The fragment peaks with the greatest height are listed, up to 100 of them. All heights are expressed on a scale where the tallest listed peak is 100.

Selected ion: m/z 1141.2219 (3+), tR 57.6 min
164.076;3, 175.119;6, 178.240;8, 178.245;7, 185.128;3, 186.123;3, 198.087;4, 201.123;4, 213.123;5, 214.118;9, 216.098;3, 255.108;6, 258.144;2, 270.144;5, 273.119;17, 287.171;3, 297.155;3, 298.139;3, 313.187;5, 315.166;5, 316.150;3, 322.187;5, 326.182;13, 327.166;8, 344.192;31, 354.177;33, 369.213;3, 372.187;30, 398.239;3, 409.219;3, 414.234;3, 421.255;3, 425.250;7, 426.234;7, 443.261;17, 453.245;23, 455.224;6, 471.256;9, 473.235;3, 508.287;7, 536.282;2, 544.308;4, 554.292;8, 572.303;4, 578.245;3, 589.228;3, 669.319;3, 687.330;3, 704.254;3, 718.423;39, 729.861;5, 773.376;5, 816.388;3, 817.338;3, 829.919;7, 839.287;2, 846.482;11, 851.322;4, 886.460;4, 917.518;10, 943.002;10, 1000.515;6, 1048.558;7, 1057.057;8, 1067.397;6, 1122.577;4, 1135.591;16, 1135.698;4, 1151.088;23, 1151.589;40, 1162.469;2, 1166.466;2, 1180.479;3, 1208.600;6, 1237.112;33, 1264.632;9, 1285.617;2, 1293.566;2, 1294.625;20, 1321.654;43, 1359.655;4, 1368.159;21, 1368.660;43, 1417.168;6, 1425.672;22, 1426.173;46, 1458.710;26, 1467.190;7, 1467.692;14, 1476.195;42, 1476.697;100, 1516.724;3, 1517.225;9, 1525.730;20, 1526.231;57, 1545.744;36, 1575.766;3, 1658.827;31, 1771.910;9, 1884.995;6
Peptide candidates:
#1 GTGGVVTDFDGDGMLDLILSHGESMAQPLSVFR - 99%
PTMs: none | Elemental formula: C148H233N39O50S2 | Error: +3.2 ppm | Backbone bonds with an ion: 29 of 32 | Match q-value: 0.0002 | Species: Homo sapiens | Measured neutral mass: 3420.644 Da | Order taken from the database: G1-G3, P28-L29
Marked peaks: y27(2+) iso1 1476.70 | y28(2+) iso1 1526.23 | y26(2+) iso1 1426.17 | y25(2+) iso1 1368.66 | y12 1321.65 | y27(2+) 1476.20 | y21(2+) iso1 1151.59 | y6 718.42 | y14 1545.74 | b5-18 354.18 | y23(2+) 1237.11 | y15 1658.83 | a5 344.19 | b5 372.19 | y13 1458.71 | b6-18 453.25 | y21(2+) 1151.09 | y26(2+) 1425.67 | y25(2+) 1368.16 | y24(2+) 1294.63 | y28(2+) 1525.73 | b4 273.12 | a6 443.26 | y10 1135.59 | y27-17(2+) 1467.69 | y7 846.48 | y17(2+) 943.00 | y8 917.52 | internal GGV 214.12 | b6 471.26 | y11 1264.63 | y28-17(2+) 1517.23 | y16 1771.91 | y19(2+) 1057.06 | b7-18 554.29 | y15(2+) 829.92 | internal QPLS 426.23 | y4 508.29 | y9 1048.56 | y27-18(2+) 1467.19 | y18(2+) 1000.52 | y1 175.12 | y17 1885.00 | y26-17(2+) 1417.17 | b4-18 255.11 | y22(2+) 1208.60 | y13(2+) 729.86 | y2 322.19 | internal TGGV 315.17 | internal GGVV 313.19 | y14(2+) 773.38 | y25-17(2+) 1359.66 | y16(2+) 886.46 | b7 572.30 | y20(2+) 1122.58 | a7 544.31 | internal VT 201.12 | b3-18 198.09 | b8 687.33 | b8-18 669.32 | b9-18 816.39 | b3 216.10 | y3 421.26 | internal AQP 297.16 | internal VTD 316.15 | internal VTD-18 298.14 | y28-18(2+) 1516.72 | y24-18(2+) 1285.62

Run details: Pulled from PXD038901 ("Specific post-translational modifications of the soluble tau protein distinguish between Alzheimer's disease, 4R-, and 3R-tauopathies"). The sample was prepared from Homo sapiens. The digesting enzyme was trypsin. Instrument: Orbitrap Fusion Lumos; fragmentation: HCD.